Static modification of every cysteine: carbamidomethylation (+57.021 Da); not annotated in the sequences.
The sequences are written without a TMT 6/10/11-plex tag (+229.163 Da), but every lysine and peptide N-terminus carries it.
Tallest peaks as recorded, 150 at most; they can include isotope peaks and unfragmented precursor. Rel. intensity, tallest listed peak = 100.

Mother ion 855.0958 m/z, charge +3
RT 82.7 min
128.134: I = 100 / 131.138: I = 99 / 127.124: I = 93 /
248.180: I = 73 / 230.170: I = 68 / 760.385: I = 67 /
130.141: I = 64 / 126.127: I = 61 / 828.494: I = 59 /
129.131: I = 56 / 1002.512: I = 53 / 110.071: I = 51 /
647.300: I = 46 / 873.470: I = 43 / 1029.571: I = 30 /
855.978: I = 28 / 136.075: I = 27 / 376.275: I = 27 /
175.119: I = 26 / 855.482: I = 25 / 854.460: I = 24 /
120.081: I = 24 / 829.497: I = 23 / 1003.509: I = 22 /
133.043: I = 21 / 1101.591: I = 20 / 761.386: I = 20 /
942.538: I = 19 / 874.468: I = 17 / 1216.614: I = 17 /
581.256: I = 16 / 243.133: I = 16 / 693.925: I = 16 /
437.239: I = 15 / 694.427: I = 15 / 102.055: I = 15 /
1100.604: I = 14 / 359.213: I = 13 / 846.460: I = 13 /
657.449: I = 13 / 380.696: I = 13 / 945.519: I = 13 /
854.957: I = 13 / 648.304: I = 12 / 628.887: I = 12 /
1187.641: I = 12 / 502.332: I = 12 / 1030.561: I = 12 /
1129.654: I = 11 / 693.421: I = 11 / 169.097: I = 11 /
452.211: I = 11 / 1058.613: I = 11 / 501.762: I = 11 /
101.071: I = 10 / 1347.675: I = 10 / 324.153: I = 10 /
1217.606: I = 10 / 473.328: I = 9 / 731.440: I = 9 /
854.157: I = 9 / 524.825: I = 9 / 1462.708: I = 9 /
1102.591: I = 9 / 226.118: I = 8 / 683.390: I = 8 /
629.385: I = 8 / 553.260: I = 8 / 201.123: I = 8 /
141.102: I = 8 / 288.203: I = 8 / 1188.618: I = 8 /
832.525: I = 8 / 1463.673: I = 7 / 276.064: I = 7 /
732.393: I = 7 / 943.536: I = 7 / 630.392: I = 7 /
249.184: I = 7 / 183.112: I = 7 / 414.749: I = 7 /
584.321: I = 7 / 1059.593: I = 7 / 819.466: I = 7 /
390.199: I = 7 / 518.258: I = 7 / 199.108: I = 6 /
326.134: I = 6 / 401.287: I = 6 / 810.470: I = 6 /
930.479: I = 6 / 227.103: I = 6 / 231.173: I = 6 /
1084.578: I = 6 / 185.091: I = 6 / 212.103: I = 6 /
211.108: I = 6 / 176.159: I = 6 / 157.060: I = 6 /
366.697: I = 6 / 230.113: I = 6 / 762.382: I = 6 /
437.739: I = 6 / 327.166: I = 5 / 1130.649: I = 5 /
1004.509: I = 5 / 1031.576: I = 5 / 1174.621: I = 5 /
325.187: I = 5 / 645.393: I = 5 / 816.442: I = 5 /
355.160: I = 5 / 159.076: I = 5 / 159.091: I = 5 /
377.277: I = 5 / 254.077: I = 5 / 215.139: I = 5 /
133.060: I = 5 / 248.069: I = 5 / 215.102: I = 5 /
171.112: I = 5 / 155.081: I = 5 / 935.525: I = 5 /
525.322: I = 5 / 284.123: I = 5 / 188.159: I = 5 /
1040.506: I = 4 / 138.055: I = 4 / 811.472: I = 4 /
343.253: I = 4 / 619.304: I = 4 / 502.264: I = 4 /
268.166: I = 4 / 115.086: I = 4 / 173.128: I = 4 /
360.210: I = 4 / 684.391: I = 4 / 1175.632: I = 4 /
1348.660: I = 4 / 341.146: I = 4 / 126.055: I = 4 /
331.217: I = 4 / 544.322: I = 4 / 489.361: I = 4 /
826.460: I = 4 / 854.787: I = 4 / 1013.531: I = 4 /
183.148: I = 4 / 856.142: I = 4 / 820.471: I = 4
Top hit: CQEILEVDCSASNPTQTLLR (prob. 0.99)
Error: +1.4 ppm | Share of listed intensity explained: 56% | Bonds covered: 18 of 19 | Protein match: Clusterin (CLU, P17697) | Species: Bos taurus | Observed mass: 2562.266 Da
Explained peaks: 101.071 imm Q | 102.055 imm E | 126.127 reporter | 127.124 reporter | 128.134 reporter | 129.131 reporter | 130.141 reporter | 131.138 reporter | 133.043 imm C(cam) | 175.119 y1 | 230.170 intact tag | 231.173 intact tag isotope | 288.203 y2 | 327.166 internal PTQ | 390.199 b1 | 401.287 y3 | 414.749 y7^2+ | 502.332 y4 | 518.258 b2 | 619.304 a3 | 647.300 b3 | 648.304 b3 isotope | 731.440 y6 | 732.393 a4 | 760.385 b4 | 761.386 b4 isotope | 810.470 y7-H2O | 811.472 y7-H2O isotope | 828.494 y7 | 829.497 y7 isotope | 873.470 b5 | 874.468 b5 isotope | 942.538 y8 | 943.536 y8 isotope | 1002.512 b6 | 1003.509 b6 isotope | 1004.509 b6 2nd isotope | 1029.571 y9 | 1100.604 y10 | 1101.591 b7 | 1102.591 b7 isotope | 1187.641 y11 | 1188.618 a8 | 1216.614 b8 | 1347.675 y12 | 1462.708 y13 | 1463.673 b10

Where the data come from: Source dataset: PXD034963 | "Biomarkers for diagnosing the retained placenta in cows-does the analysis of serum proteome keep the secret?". The sample was taken from Bos taurus. Recorded for this sample: material: serum; time: 12-24 h after calving; mixed groups: retained placenta and physiologic puerperium samples plus pooled internal standard. Proteins were proteolysed with trypsin. The mass spectrometer was Q Exactive.